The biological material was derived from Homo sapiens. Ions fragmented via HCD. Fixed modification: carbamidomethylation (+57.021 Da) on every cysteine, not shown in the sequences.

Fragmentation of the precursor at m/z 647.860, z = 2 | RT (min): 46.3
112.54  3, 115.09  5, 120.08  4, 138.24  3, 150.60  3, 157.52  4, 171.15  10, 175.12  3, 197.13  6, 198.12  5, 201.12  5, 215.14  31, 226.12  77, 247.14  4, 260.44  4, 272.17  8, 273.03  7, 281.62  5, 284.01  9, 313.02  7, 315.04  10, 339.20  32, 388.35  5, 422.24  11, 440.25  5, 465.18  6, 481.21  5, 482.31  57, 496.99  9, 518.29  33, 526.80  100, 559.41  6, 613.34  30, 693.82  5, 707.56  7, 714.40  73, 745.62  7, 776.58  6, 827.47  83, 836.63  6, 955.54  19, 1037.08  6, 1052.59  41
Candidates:
* Q(deam)LPQLTMPLPR [95%]
Modified residues: deamidation on Q1
Elemental formula: C58H99N15O16S
Calculated monoisotopic mass: 1293.7115 Da
Intensity explained: 78%
Protein's organism: Homo sapiens
Stretches of unproven order: Q1-L2, P8-L9
Assigned peaks: y1 (175.12), int(PQ-CO) (198.12), a2 (215.14), int(PQ) (226.12), y2 (272.17), int(LPQ) (339.20), int(PQLT) (440.25), y4 (482.31), y9-NH3^2+ (518.29), y9^2+ (526.80), y5 (613.34), y6 (714.40), y7 (827.47), y8 (955.54), y9 (1052.59)